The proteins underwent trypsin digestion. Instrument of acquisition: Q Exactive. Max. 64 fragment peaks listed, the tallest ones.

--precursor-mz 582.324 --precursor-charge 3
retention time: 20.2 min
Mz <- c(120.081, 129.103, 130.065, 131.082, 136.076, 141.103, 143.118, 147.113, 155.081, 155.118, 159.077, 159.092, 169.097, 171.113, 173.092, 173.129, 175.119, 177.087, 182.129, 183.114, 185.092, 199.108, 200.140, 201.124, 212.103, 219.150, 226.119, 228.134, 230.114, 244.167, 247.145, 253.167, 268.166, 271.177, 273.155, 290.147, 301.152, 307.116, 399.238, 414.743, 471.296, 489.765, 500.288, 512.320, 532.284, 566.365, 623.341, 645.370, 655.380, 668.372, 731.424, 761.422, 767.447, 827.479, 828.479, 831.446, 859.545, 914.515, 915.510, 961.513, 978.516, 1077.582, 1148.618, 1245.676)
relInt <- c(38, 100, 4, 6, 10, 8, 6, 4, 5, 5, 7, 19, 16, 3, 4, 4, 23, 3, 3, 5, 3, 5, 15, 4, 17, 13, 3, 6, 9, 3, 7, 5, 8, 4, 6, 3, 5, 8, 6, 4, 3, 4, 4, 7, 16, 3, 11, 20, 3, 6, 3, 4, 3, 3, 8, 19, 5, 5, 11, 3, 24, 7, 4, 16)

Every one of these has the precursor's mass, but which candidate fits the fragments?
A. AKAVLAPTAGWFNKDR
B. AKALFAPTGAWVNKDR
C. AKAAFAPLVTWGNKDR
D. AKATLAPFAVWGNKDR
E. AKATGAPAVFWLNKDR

Result: E, AKATGAPAVFWLNKDR. Matched b and y ions per candidate: 5 for A, 5 for B, 5 for C, 5 for D and 17 for E.

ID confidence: almost certain
Identified fragments: y1 at 175.12 | y2 at 290.15 | y4 at 532.28 | y5 at 645.37 | y6 at 831.45 | y7 at 978.52 | y7++ at 489.77 | y8 at 1077.58 | y9 at 1148.62 | y10 at 1245.68 | y10++ at 623.34 | b2 at 200.14 | b3 at 271.18 | b6 at 500.29 | b8 at 668.37 | b9 at 767.45 | b10 at 914.52 | b2-H2O at 182.13 | b2-NH3 at 183.11 | b3-H2O at 253.17 | int(TG-CO) at 131.08 | int(AP-CO) at 141.10 | int(AV-CO) at 143.12 | int(AT-H2O) at 155.08 | int(TG) at 159.08 | int(AP) at 169.10 | int(AV) at 171.11 | int(AT) at 173.09 | int(ATG-H2O) at 212.10 | int(VF-CO) at 219.15 | int(GAP) at 226.12 | int(LN) at 228.13 | int(ATG) at 230.11 | int(VF) at 247.15 | int(PAV) at 268.17 | int(ATGA) at 301.15 | imm(F) at 120.08 | imm(W) at 159.09